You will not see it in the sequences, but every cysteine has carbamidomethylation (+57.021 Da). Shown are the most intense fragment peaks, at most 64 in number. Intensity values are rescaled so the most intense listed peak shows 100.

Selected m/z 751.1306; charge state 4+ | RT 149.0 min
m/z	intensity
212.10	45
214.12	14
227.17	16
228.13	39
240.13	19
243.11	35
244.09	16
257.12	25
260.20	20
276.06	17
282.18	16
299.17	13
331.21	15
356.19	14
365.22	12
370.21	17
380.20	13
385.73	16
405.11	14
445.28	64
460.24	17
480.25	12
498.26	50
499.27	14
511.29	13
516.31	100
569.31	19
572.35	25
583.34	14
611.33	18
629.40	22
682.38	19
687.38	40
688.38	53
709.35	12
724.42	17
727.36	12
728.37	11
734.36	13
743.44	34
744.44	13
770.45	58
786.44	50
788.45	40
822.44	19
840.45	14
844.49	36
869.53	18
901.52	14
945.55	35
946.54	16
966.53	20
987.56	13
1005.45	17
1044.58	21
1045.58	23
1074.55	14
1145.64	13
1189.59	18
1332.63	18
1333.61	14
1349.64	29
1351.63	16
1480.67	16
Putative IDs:
1. GTAPALTDILGGQVNLMCDQ[Deamidated]TTNIAGQLK (0.80)
Measured neutral mass: 3000.493 Da
Ions assigned: 212.10 = b3-H2O; 228.13 = internal-LGG; 240.13 = internal-APA; 243.11 = internal-GGQ; 257.12 = internal-AGQ; 260.20 = y2; 282.18 = internal-PAL; 299.17 = internal-NIA; 356.19 = internal-LGGQ; 370.21 = internal-IAGQ; 405.11 = internal-CDQ[Deamidated]; 445.28 = y4; 498.26 = internal-PALTD; 511.29 = b6; 516.31 = y5; 629.40 = y6; 709.35 = b8-H2O; 727.36 = b8; 743.44 = y7; 822.44 = b9-H2O; 840.45 = b9; 844.49 = y8; 1349.64 = y12; 1480.67 = y13

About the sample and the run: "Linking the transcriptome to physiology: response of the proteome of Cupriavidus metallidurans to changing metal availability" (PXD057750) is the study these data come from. The analysed material came from Cupriavidus metallidurans CH34. Conditions of this sample: medium: Tris-buffered mineral salt medium with sodium gluconate. The sample was digested using trypsin. Fragmentation was carried out by HCD, with Orbitrap Exploris 480 as the instrument.